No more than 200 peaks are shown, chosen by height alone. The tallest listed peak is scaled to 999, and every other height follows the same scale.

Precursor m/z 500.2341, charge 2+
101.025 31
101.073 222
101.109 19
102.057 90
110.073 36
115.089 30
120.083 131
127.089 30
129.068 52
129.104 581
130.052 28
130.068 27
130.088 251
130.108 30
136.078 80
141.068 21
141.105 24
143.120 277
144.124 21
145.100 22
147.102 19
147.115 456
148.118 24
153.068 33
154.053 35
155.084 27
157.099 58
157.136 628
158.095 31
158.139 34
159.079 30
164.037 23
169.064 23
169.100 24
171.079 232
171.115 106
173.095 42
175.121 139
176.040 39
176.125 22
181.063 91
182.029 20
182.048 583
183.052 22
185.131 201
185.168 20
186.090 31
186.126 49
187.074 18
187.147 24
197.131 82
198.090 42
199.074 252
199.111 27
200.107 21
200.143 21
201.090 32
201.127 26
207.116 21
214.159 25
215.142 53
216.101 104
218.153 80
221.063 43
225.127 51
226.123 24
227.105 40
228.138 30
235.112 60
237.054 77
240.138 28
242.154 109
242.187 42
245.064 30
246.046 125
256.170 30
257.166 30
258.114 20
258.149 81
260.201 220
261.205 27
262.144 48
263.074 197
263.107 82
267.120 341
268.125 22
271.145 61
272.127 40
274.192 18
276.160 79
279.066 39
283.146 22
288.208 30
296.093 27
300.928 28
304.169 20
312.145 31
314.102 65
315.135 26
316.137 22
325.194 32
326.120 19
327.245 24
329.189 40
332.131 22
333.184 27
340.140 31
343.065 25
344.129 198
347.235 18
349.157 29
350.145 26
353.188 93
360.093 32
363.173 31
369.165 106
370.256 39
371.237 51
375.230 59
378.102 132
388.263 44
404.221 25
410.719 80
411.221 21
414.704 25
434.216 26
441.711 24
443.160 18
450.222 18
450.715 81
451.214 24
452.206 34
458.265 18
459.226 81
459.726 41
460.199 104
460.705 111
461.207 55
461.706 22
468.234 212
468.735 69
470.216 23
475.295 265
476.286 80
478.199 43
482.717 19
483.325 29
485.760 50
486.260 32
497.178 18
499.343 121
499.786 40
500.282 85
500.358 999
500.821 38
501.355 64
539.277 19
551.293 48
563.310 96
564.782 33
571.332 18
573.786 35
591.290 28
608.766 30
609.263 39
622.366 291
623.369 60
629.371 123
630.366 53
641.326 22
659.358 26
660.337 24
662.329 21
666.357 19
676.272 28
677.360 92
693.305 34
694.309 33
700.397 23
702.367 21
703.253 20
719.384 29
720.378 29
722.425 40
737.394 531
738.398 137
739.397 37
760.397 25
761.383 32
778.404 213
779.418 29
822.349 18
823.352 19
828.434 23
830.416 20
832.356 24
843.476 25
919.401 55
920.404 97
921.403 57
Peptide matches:
#1 DM[Oxidation]DFSQLK, probability 99%
Mods: oxidation on M2 | Elemental formula: C42H66N10O16S | Monoisotopic mass: 998.4379 Da | Precursor mass error: +15.7 ppm | Explained intensity: 31% | Bond coverage: 6 of 7 | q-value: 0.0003 | From protein: Alpha,alpha-phosphotrehalase (treC, A0A1D2LT62) | Residues: 293-300 | Order not shown by the fragments: D1-M2
Identified fragments:
101.073 immonium Q
101.109 immonium K
120.083 immonium F
129.104 y1-H2O
130.088 y1-NH3
147.115 y1
148.118 y1 M+1
199.074 b2-CH4SO
242.187 y2-H2O
245.064 b2-H2O
260.201 y2
261.205 y2 M+1
263.074 b2
314.102 b3-CH4SO
329.189 internal SQL
360.093 b3-H2O
363.173 internal FSQ
371.237 y3-NH3
378.102 b3
388.263 y3
458.265 y4-NH3
468.234 precursor-CH4SO^2
468.735 precursor-CH4SO^2 M+1
475.295 y4
478.199 internal DFSQ
497.178 internal M[Oxidation]DFS
622.366 y5
623.369 y5 M+1
676.272 b6-CH4SO
719.384 y6-H2O
737.394 y6
738.398 y6 M+1
739.397 y6 M+2

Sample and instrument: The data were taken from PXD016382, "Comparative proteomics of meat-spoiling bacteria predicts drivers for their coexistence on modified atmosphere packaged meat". Conditions of this sample: material: bacterial cells; medium: meat simulation medium; time: exponential growth phase. Digestion was done with trypsin. Acquisition: HCD on Q Exactive HF-X.